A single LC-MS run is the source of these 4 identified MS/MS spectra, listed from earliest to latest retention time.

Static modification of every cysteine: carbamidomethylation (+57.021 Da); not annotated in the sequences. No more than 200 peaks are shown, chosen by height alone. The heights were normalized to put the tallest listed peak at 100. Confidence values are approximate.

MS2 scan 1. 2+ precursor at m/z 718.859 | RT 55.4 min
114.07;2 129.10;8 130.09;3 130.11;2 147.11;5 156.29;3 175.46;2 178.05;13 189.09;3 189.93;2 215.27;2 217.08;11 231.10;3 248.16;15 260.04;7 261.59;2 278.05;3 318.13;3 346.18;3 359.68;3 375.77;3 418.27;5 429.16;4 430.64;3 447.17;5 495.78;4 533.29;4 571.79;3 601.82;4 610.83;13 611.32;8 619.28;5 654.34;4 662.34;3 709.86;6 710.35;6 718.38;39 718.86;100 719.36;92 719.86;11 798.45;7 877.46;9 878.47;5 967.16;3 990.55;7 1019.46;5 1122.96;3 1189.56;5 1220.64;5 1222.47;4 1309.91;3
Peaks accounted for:
718.86: precursor++
719.36: precursor++ 13C
248.16: y(2)
610.83: y(11)++
217.08: b(2)
719.86: precursor++ 13C2
877.46: y(8)
129.10: y(1)-H2O
611.32: y(11)++ 13C
990.55: y(9)
709.86: precursor-H2O++
710.35: precursor-H2O++ 13C
418.27: y(4)
447.17: b(4)
1019.46: b(9)
1220.64: y(11)
878.47: y(8) 13C
147.11: y(1)
1189.56: b(11)
601.82: y(11)-H2O++
429.16: b(4)-H2O
495.78: y(9)++
533.29: y(5)
662.34: y(6)
318.13: b(3)
130.09: y(1)-NH3
231.10: internal ET
189.09: a(2)
130.11: y(1)-H2O 13C
What it could be:
* SETELSKEDAVTK (0.99)
Share of listed intensity explained: 75%
Precursor neutral mass: 1435.703 Da
Order not shown by the fragments: S1-E2, S6-K7, A10-V11

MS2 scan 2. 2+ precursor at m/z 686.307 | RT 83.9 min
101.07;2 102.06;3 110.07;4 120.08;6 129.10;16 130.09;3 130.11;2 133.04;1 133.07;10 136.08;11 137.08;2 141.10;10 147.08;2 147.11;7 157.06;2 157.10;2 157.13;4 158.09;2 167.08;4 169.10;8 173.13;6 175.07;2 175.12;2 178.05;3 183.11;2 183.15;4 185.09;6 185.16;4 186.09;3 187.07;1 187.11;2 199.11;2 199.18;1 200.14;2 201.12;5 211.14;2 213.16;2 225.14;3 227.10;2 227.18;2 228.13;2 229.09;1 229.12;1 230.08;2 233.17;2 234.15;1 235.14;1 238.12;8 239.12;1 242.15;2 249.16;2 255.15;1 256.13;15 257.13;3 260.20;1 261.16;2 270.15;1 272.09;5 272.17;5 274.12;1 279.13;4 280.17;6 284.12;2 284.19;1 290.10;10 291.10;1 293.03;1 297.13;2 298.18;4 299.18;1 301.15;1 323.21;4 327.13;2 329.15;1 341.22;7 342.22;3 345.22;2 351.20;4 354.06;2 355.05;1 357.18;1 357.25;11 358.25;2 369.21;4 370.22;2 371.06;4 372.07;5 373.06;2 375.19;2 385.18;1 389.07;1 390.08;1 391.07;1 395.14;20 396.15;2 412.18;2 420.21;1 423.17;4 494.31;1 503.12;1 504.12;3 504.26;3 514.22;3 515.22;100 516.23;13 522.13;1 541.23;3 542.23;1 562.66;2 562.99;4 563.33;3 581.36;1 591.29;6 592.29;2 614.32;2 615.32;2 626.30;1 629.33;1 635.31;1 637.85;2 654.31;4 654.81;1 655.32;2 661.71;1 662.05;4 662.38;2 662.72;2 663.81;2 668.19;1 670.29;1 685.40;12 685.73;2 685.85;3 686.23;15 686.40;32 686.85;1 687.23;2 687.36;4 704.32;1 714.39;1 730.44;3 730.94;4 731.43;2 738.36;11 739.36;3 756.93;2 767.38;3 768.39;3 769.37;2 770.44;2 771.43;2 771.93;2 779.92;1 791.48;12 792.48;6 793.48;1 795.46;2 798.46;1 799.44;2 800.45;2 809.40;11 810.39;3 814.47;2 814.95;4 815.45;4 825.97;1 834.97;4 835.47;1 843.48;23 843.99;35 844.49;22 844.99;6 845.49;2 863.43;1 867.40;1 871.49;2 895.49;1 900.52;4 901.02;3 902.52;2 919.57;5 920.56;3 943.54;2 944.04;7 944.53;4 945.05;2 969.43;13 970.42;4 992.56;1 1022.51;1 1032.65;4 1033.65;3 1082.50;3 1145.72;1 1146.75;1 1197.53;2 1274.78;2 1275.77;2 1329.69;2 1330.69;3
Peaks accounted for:
969.43: y(8)
809.40: y(7)
738.36: y(6)
290.10: b(3)
591.29: y(5)
120.08: imm F
272.09: b(3)-H2O
272.17: y(2)
970.42: y(8) 13C
739.36: y(6) 13C
1082.50: y(9)
504.26: y(4)
175.12: y(1)
175.07: b(2)
157.06: b(2)-H2O
1197.53: y(10)
147.08: a(2)
592.29: y(5) 13C
158.09: y(1)-NH3
291.10: b(3) 13C
133.04: imm C(cam)
385.18: b(4)-H2O
255.15: y(2)-NH3
What it could be:
* SSDLCAFSTMPR (0.90)
Share of listed intensity explained: 11%
Precursor neutral mass: 1370.599 Da
Order not shown by the fragments: T9-M10

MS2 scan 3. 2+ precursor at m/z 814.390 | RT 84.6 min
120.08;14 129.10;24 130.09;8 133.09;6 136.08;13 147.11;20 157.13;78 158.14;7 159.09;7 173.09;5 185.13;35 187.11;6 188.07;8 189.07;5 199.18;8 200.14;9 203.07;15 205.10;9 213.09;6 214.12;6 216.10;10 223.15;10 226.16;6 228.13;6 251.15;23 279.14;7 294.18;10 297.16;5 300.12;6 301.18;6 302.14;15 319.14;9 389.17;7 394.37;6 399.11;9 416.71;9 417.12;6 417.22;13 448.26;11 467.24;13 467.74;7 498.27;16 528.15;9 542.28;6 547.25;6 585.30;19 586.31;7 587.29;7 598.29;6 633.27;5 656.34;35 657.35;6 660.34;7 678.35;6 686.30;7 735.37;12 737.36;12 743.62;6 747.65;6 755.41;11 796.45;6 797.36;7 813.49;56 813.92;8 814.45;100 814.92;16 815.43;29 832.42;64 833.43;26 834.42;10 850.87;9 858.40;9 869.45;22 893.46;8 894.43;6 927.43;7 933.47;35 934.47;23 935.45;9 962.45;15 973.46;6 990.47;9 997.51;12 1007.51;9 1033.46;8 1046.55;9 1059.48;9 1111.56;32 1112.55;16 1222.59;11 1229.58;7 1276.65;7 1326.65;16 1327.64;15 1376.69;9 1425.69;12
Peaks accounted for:
656.34: y(6)
1111.56: y(10)
129.10: y(1)-H2O
869.45: y(8)
147.11: y(1)
585.30: y(5)
1326.65: y(12)
498.27: y(4)
1327.64: y(12) 13C
203.07: b(2)
302.14: b(3)
120.08: imm F
997.51: y(9)
1222.59: y(11)-NH3
755.41: y(7)
294.18: y(2)
216.10: internal ASG
130.09: y(1)-NH3
389.17: b(4)
586.31: y(5) 13C
657.35: y(6) 13C
What it could be:
* SDVSQNQNVASGFFK (0.99)
Share of listed intensity explained: 24%
Precursor neutral mass: 1626.765 Da
Order not shown by the fragments: S1-D2, G12-F13

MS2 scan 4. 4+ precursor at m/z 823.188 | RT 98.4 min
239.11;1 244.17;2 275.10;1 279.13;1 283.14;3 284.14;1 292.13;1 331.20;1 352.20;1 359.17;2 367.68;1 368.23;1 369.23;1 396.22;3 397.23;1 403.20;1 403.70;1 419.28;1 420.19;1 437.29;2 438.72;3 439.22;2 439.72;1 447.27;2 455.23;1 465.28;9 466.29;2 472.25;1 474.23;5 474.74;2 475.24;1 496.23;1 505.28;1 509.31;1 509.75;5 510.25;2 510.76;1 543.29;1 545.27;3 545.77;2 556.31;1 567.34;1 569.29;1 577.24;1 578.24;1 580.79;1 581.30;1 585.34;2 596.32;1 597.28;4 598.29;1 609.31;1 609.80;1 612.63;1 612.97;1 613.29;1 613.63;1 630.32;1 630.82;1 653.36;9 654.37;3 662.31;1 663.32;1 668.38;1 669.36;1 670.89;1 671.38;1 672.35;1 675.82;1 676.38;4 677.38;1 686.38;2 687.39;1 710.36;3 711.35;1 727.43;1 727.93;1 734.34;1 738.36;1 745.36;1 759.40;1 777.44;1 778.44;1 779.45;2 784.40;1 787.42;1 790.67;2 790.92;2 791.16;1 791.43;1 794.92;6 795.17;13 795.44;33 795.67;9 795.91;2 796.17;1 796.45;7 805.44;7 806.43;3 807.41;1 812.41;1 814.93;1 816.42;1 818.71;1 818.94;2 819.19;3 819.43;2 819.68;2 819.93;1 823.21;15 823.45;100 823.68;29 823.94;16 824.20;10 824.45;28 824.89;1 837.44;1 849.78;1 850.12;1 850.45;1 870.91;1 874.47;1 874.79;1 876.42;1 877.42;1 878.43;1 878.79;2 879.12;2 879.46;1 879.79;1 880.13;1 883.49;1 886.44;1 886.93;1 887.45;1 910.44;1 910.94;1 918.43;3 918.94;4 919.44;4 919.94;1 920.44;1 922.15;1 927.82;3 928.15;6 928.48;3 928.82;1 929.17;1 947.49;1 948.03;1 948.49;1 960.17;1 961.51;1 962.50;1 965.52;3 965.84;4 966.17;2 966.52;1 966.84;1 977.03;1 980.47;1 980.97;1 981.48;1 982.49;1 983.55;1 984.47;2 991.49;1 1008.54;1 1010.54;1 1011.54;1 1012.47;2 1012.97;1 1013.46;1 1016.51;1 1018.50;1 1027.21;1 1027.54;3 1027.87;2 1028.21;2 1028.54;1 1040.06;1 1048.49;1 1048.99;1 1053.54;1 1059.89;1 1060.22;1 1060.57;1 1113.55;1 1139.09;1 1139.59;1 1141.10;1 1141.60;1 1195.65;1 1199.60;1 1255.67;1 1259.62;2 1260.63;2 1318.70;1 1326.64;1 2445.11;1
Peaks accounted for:
653.36: y(6)
918.94: y(17)++
919.44: y(17)++ 13C
927.82: y(26)+++
654.37: y(6) 13C
396.22: b(4)
965.52: y(27)+++
819.19: precursor-NH3++++ 13C
1027.54: y(29)+++ 13C
819.43: precursor-NH3++++ 13C2
879.12: y(25)+++ 13C
819.68: precursor-NH3++++ 13C3
1027.87: y(29)+++ 13C2
878.79: y(25)+++
244.17: y(2)
818.94: precursor-NH3++++
1028.21: y(29)+++ 13C3
849.78: y(24)+++
331.20: y(3)
850.45: y(24)+++ 13C2
879.46: y(25)+++ 13C2
1027.21: y(29)+++
509.31: b(5)
727.43: b(14)++
910.94: y(17)-NH3++ 13C
505.28: y(9)++
910.44: y(17)-NH3++
850.12: y(24)+++ 13C
883.49: b(17)++
919.94: y(17)++ 13C2
663.32: y(12)++
879.79: y(25)+++ 13C3
556.31: y(5)
727.93: b(14)++ 13C
1141.10: b(22)++
920.44: y(17)++ 13C3
1040.06: b(20)++
1053.54: y(19)++
1141.60: b(22)++ 13C
368.23: a(4)
759.40: y(21)+++
397.23: b(4) 13C
What it could be:
* IPGQLFSGTLGLLRPSQQANSDNNKPPQSPK (0.90)
Share of listed intensity explained: 14%
Precursor neutral mass: 3288.723 Da
Order not shown by the fragments: I1-P2, G3-Q4, G8-L10, G11-L12, L13-R14, P15-Q17, Q18-A19, S21-D22, N23-K25, P27-Q28, P30-K31

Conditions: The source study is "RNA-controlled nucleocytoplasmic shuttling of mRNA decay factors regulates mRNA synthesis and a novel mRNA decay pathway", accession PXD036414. Sample: Saccharomyces cerevisiae. FLAG-tagged Xrn1 interactome affinity purified from yeast, separated by SDS-PAGE, in-gel trypsin digestion, LC-MS/MS on Q Exactive. Conditions of this sample: treatment: anti-FLAG pull-down (bait Xrn1-FLAG); extract: SDS-PAGE in-gel tryptic digest. Proteolytic enzyme: trypsin. Mass spectrometer Q Exactive, fragmentation HCD.